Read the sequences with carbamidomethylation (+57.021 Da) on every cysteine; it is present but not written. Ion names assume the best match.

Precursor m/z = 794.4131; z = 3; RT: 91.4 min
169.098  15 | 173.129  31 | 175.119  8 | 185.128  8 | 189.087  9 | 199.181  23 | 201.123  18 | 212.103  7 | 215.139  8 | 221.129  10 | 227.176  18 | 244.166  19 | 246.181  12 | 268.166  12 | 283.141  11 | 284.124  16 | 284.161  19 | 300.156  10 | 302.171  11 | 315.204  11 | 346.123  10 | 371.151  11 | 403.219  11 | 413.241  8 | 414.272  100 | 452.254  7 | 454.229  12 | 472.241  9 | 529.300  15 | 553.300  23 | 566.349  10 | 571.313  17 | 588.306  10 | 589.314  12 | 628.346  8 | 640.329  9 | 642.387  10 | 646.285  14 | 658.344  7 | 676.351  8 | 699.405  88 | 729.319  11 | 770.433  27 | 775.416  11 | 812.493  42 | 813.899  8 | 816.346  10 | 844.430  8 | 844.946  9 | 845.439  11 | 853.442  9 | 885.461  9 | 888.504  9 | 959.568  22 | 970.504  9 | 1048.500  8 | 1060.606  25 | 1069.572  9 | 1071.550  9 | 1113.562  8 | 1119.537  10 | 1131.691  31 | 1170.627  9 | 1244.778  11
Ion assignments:
  169.098 PA internal
  173.129 SL-CO internal
  189.087 b2
  201.123 SL internal
  215.139 LT internal
  246.181 y2
  268.166 PAV internal
  284.124 PGE internal
  284.161 b3-H2O
  302.171 b3
  403.219 b4
  414.272 y4
  472.241 b5-H2O
  529.300 y5
  571.313 b6-H2O
  589.314 b6
  642.387 y6
  646.285 PGESFQ internal
  658.344 b7-H2O
  676.351 b7
  699.405 y7
  812.493 y8
  844.430 y16-H2O++
  853.442 y16++
  959.568 y9
  1060.606 y10
Best candidate: TSLTSVSPGESFQTFLGIDPAVK (99%)
Mods: none
Elemental formula: C107H169N25O36
Calculated mass: 2380.2162 Da
Precursor mass error: +0.5 ppm
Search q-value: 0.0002
Precursor neutral mass: 2380.217 Da

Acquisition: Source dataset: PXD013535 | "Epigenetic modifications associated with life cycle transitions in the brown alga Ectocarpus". Origin (species): Ectocarpus siliculosus. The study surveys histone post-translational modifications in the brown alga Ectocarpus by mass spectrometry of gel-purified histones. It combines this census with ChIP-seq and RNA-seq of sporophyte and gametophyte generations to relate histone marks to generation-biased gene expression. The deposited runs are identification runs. The sample: strain: Ec32; material: histones from isolated nuclei; extract: acid-extracted histones, SDS-PAGE gel band, protease digest. The proteins had been digested by trypsin. MS2 spectra: HCD, acquired on Q Exactive HF-X.